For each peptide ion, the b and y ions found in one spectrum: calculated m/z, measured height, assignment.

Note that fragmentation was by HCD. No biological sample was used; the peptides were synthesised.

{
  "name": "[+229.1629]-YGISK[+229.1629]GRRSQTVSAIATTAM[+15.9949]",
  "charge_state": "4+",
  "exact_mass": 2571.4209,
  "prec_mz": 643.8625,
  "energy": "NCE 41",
  "ms2": [[166.05, 100, "y1"], [237.09, 38, "y2"], [338.14, 3, "y3"], [393.23, 2, "b1"], [531.32, 1, "b10^3"], [563.34, 1, "b3"], [565.00, 2, "b11^3"], [598.02, 2, "b12^3"], [610.88, 1, "b7^2"], [627.04, 20, "b13^3"], [650.71, 57, "b14^3"], [688.41, 41, "b15^3"], [712.09, 25, "b16^3"], [745.77, 2, "b17^3"], [779.45, 3, "b18^3"], [940.05, 5, "b13^2"], [975.57, 11, "b14^2"], [1032.11, 6, "b15^2"], [1067.63, 4, "b16^2"]]
}

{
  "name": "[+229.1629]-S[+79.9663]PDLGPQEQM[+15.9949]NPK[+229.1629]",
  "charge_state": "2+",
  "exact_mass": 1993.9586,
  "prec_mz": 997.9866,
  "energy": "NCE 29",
  "ms2": [[376.28, 8, "y1"], [397.17, 100, "b1"], [473.33, 80, "y2"], [587.37, 16, "y3"], [608.81, 3, "y8^2"], [609.25, 55, "b3"], [637.32, 2, "y9^2"], [722.33, 28, "b4"], [734.41, 6, "y4"], [779.35, 18, "b5"], [799.91, 7, "y12^2"], [862.47, 8, "y5"], [991.51, 5, "y6"], [1004.47, 4, "b7"], [1133.51, 5, "b8"], [1216.62, 10, "y8"], [1261.57, 3, "b9"], [1273.64, 15, "y9"], [1386.72, 16, "y10"], [1408.60, 1, "b10"], [1522.64, 3, "b11"], [1598.80, 19, "y12"]]
}

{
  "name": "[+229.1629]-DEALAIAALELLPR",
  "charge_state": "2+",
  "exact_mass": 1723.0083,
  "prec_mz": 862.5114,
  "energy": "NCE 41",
  "ms2": [[175.12, 18, "y1"], [272.17, 46, "y2"], [345.20, 50, "b1"], [385.26, 10, "y3"], [474.24, 59, "b2"], [498.34, 31, "y4"], [545.28, 61, "b3"], [627.38, 5, "y5"], [658.36, 56, "b4"], [729.40, 100, "b5"], [740.47, 5, "y6"], [811.50, 9, "y7"], [842.48, 35, "b6"], [882.54, 18, "y8"], [913.52, 30, "b7"], [984.56, 32, "b8"], [995.62, 14, "y9"], [1066.66, 22, "y10"], [1097.64, 6, "b9"], [1179.75, 10, "y11"], [1226.68, 8, "b10"], [1250.78, 13, "y12"], [1339.77, 1, "b11"], [1379.83, 15, "y13"]]
}

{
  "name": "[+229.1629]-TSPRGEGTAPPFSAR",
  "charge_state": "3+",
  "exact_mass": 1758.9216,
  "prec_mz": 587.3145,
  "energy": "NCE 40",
  "ms2": [[175.12, 48, "y1"], [246.16, 6, "y2"], [289.16, 9, "y5^2"], [331.22, 9, "b1"], [333.19, 6, "y3"], [336.21, 13, "b4^2"], [337.68, 20, "y6^2"], [364.72, 2, "b5^2"], [418.25, 24, "b2"], [429.24, 10, "b6^2"], [457.75, 4, "b7^2"], [480.26, 7, "y4"], [508.27, 18, "b8^2"], [515.30, 1, "b3"], [543.79, 100, "b9^2"], [577.31, 47, "y5"], [592.32, 24, "b10^2"], [623.32, 1, "y12^2"], [640.84, 9, "b11^2"], [671.85, 7, "y13^2"], [674.36, 61, "y6"], [714.38, 9, "b12^2"], [715.36, 8, "y14^2"], [745.40, 17, "y7"], [757.89, 9, "b13^2"], [793.41, 11, "b14^2"], [846.45, 7, "y8"], [903.47, 23, "y9"], [914.49, 2, "b7"], [1015.54, 4, "b8"], [1032.51, 5, "y10"], [1086.57, 10, "b9"], [1089.53, 19, "y11"], [1245.63, 1, "y12"]]
}

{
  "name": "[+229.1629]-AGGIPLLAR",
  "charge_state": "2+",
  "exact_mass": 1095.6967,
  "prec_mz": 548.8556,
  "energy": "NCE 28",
  "ms2": [[175.12, 100, "y1"], [246.16, 7, "y2"], [301.21, 36, "b1"], [358.23, 7, "b2"], [359.24, 5, "y3"], [370.24, 4, "y7^2"], [415.25, 8, "b3"], [528.33, 89, "b4"], [569.38, 32, "y5"], [738.47, 50, "b6"], [739.48, 20, "y7"], [796.50, 29, "y8"], [851.56, 26, "b7"], [922.59, 32, "b8"]]
}

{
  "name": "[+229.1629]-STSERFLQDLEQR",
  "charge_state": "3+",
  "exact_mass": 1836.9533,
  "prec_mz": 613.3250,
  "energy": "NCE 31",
  "ms2": [[175.12, 25, "y1"], [303.18, 86, "y2"], [317.20, 3, "b1"], [394.70, 1, "y6^2"], [395.72, 16, "b5^2"], [418.25, 2, "b2"], [432.22, 3, "y3"], [469.25, 3, "b6^2"], [505.28, 5, "b3"], [525.79, 5, "b7^2"], [545.30, 46, "y4"], [589.82, 7, "b8^2"], [602.83, 12, "y9^2"], [634.32, 11, "b4"], [647.34, 100, "b9^2"], [660.33, 13, "y5"], [703.88, 20, "b10^2"], [710.86, 1, "y11^2"], [761.39, 3, "y12^2"], [768.40, 89, "b11^2"], [788.39, 14, "y6"], [832.43, 19, "b12^2"], [901.47, 7, "y7"], [1048.54, 8, "y8"]]
}

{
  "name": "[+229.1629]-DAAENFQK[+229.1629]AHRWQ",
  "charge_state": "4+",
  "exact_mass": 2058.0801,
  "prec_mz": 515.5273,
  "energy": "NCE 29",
  "ms2": [[147.08, 7, "y1"], [313.66, 10, "y4^2"], [333.16, 4, "y2"], [345.20, 11, "b1"], [349.18, 8, "y5^2"], [352.21, 4, "y6^3"], [394.89, 5, "y7^3"], [416.23, 41, "b2"], [443.92, 35, "y8^3"], [481.93, 24, "y9^3"], [487.27, 90, "b3"], [489.26, 16, "y3"], [524.28, 4, "b10^3"], [524.95, 9, "y10^3"], [527.81, 94, "y6^2"], [572.30, 2, "y12^3"], [576.32, 16, "b11^3"], [591.84, 100, "y7^2"], [616.31, 69, "b4"], [626.32, 25, "y4"], [638.34, 8, "b12^3"], [665.37, 61, "y8^2"], [681.87, 8, "b8^2"], [697.35, 28, "y5"], [717.39, 6, "b9^2"], [722.39, 32, "y9^2"], [730.36, 63, "b5"], [786.92, 6, "y10^2"], [877.43, 7, "b6"]]
}